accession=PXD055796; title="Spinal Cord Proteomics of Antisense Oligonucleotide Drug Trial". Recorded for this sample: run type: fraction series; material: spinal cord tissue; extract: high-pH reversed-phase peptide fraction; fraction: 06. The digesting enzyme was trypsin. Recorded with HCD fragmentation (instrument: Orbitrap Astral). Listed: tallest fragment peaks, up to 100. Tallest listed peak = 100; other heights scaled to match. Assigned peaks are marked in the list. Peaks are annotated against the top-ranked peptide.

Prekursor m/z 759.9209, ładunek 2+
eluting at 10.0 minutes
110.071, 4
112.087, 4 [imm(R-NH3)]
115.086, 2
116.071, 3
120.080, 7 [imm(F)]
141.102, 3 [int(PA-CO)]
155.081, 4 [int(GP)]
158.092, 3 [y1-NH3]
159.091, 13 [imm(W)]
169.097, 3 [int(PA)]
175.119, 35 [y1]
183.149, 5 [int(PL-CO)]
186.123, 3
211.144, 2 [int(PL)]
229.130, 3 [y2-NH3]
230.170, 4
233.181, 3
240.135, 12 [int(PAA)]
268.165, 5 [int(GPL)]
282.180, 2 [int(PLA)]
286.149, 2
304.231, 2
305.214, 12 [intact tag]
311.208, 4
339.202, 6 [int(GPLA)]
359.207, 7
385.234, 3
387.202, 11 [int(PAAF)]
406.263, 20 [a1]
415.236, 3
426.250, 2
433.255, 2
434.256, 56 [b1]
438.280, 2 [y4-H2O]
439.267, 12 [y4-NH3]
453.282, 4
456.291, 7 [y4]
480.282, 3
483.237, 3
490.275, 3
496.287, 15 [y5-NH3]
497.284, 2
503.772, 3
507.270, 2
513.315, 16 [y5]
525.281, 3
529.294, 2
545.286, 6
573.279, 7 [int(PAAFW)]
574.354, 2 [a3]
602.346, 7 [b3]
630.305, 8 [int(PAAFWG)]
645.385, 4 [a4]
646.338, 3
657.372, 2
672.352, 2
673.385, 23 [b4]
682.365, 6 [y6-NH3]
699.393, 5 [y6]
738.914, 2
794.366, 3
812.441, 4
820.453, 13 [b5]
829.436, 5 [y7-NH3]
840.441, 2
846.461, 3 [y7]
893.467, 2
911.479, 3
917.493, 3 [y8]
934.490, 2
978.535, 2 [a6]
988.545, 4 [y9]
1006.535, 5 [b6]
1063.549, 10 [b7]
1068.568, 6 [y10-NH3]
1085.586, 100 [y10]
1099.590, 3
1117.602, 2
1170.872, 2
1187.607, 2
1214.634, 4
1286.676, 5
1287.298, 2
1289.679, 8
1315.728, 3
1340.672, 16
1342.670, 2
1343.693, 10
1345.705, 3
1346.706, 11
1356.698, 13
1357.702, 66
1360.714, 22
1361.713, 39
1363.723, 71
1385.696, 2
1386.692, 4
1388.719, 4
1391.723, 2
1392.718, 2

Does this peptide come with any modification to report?
Yes, specifically a TMTpro tag on the N-terminus.

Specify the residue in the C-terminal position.
Arginine (R).

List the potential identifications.
[TMTpro]-EPAAFWGPLAR 0.99

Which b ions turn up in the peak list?
b1, b3, b4, b5, b6 and b7.